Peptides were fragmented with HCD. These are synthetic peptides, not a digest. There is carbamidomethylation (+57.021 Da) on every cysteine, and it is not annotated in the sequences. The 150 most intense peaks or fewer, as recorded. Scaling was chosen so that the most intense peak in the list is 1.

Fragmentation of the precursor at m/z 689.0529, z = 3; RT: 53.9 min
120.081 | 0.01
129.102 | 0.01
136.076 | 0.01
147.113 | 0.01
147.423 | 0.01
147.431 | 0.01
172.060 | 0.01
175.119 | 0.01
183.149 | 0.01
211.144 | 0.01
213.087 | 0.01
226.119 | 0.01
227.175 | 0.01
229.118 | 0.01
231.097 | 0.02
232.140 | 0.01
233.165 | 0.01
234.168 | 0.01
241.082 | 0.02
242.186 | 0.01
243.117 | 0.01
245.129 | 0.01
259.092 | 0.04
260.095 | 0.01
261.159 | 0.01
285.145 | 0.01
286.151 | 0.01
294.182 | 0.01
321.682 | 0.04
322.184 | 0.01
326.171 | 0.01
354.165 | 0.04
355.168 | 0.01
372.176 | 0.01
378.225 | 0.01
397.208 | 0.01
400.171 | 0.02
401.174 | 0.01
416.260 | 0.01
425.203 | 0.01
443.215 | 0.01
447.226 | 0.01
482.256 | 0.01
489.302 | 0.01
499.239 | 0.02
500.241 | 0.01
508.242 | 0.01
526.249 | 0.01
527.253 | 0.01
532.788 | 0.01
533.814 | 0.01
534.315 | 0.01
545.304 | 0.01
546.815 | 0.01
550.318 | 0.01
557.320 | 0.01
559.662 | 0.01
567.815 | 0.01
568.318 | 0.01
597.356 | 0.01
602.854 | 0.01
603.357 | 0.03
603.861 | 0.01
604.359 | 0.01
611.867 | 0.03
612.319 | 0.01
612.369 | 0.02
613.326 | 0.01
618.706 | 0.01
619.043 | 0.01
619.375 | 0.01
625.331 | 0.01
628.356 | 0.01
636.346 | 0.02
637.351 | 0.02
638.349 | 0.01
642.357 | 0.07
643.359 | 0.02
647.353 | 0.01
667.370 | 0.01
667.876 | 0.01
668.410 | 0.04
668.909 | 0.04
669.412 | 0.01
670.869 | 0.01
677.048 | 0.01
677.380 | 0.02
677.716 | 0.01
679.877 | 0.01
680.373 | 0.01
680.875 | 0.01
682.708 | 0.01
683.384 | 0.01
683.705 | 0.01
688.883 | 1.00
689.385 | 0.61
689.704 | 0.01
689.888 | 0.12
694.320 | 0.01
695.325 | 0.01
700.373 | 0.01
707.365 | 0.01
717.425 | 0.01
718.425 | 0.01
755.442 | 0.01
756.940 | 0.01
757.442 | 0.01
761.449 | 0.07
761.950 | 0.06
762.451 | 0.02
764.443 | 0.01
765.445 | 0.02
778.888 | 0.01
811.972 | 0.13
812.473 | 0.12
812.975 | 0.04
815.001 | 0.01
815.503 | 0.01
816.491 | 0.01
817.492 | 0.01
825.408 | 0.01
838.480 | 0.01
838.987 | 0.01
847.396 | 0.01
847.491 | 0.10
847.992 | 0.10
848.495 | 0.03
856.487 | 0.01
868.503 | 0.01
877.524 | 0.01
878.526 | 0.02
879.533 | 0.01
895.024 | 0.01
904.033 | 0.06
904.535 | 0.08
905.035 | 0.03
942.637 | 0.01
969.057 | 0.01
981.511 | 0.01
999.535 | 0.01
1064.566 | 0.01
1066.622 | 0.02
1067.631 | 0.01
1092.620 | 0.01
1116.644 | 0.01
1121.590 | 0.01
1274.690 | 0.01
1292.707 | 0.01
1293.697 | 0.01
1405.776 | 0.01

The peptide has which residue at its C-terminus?
Arginine, written R.

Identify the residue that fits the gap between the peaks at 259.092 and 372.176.
The distance between the peaks is 113.084, which fits the residue mass of leucine or isoleucine (L/I), 113.084.

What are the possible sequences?
EELATWLRPLTLPELQR 99%

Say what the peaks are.
- y1, 175.119
- int. PL-CO, 183.149
- int. PL, 211.144
- a2, 231.097
- b2-H2O, 241.082
- b2, 259.092
- b2 13C, 260.095
- y5++, 321.682
- y5++ 13C, 322.184
- b3-H2O, 354.165
- b3-H2O 13C, 355.168
- b3, 372.176
- y6++, 378.225
- y3, 416.260
- b4-H2O, 425.203
- b4, 443.215
- b5-H2O, 526.249
- b5-H2O 13C, 527.253
- y9++, 533.814
- y9++ 13C, 534.315
- y4, 545.304
- int. TWLR, 557.320
- y10-NH3++, 603.357
- y10-NH3++ 13C, 603.861
- y10-NH3++ 13C2, 604.359
- y10++, 611.867
- y10++ 13C, 612.369
- y5-NH3, 625.331
- y5, 642.357
- y5 13C, 643.359
- y11++, 668.410
- y11++ 13C, 668.909
- y11++ 13C2, 669.412
- y6, 755.442
- y12++, 761.449
- y12++ 13C, 761.950
- y12++ 13C2, 762.451
- y13++, 811.972
- y13++ 13C, 812.473
- y13++ 13C2, 812.975
- b7-H2O, 825.408
- y7-H2O, 838.480
- y14++, 847.491
- y14++ 13C, 847.992
- y14++ 13C2, 848.495
- y7, 856.487
- y15-H2O++, 895.024
- y15++, 904.033
- y15++ 13C, 904.535
- y15++ 13C2, 905.035
- b8-H2O, 981.511
- b8, 999.535
- y9, 1066.622
- y9 13C, 1067.631
- b11-H2O, 1292.707
- b12-H2O, 1405.776

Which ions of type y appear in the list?
y1, y3, y4, y5, y6, y7, y9, y10, y11, y12, y13, y14 and y15.

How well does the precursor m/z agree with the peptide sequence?
The expected m/z is 689.0529, making the error 0.0 ppm.

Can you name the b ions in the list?
b2, b3, b4 and b8.